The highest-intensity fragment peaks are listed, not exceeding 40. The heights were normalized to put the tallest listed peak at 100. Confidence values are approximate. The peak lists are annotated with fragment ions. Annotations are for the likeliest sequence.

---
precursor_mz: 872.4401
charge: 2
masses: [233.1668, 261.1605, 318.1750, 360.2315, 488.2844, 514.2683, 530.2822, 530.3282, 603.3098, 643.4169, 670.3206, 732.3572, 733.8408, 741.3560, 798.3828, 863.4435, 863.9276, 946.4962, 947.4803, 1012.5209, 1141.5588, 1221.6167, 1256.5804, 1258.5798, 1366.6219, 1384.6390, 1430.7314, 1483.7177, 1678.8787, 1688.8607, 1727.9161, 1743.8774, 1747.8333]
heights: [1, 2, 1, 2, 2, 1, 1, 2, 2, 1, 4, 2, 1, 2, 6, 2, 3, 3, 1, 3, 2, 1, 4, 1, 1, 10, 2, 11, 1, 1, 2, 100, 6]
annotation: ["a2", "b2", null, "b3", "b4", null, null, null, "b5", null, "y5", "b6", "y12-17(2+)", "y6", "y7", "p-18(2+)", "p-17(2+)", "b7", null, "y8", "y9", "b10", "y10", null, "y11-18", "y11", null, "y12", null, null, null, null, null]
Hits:
1. LFVQDEK[+86.0368]GAFNFDK (good, 90%)
Calculated monoisotopic mass: 1742.8516 Da | Precursor error: +8.1 ppm | Share of listed intensity explained: 34% | Backbone bonds with an ion: 9 of 13 | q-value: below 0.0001 | From protein: Dipeptidyl peptidase 3 (Dpp3, Q99KK7) | Taxon: Mus musculus | Measured neutral mass: 1742.866 Da

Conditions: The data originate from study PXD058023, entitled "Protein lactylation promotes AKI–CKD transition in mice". The material is from Mus musculus. Recorded for this sample: material: kidney. For digestion, trypsin was used. Spectra were acquired on timsTOF Pro. Multiply charged fragments may be listed at their singly charged m/z, since the data were charge-deconvoluted.